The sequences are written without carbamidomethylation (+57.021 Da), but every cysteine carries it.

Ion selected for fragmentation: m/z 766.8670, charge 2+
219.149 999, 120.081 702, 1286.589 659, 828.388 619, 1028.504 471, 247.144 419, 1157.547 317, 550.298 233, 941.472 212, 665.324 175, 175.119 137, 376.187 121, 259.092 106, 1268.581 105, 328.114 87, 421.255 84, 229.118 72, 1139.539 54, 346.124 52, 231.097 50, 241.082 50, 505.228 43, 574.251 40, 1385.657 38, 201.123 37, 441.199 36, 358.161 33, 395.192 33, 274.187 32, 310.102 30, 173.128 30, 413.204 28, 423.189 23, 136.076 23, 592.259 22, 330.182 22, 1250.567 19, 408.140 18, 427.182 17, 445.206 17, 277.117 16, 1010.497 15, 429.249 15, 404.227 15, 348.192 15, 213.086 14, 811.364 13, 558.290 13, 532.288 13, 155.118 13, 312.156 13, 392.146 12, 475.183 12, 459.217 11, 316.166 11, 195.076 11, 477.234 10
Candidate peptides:
- FVEESIYDEFVR	confident
Explained intensity: 95%
Bonds covered: 11 of 11
Protein: Aldehyde dehydrogenase 1A1 (ALDH1A1, P00352)
Residues: 310-321
Taxon: Homo sapiens
Stretches of unproven order: none
Peaks accounted for:
- y1, 175.119
- y2, 274.187
- y3, 421.255
- y4, 550.298
- y5, 665.324
- y6, 828.388
- y7, 941.472
- y8, 1028.504
- y9, 1157.547
- y10, 1286.589
- y11, 1385.657
- b2, 247.144
- b3, 376.187
- b4, 505.228
- b5, 592.259
- y3-NH3, 404.227
- y4-H2O, 532.288
- y6-NH3, 811.364
- y8-H2O, 1010.497
- y9-H2O, 1139.539
- y10-H2O, 1268.581
- b5-H2O, 574.251
- a2, 219.149
- a3, 348.192
- a4, 477.234
- int(SI-CO), 173.128
- int(SI), 201.123
- int(VE), 229.118
- int(EE-CO), 231.097
- int(EE-H2O), 241.082
- int(EE), 259.092
- int(EF), 277.117
- int(EES-H2O), 328.114
- int(EES), 346.124
- int(VEE), 358.161
- int(DEF), 392.146
- int(YDE), 408.140
- immonium F, 120.081
- immonium Y, 136.076

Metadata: The analysed material came from Homo sapiens. Conditions of this sample: run type: fraction series; strain: Hep3B; material: cells; health: hepatocellular carcinoma; method: Q Exactive, data-dependent LC-MS/MS; fraction: fraction 4. The fragmentation method was HCD.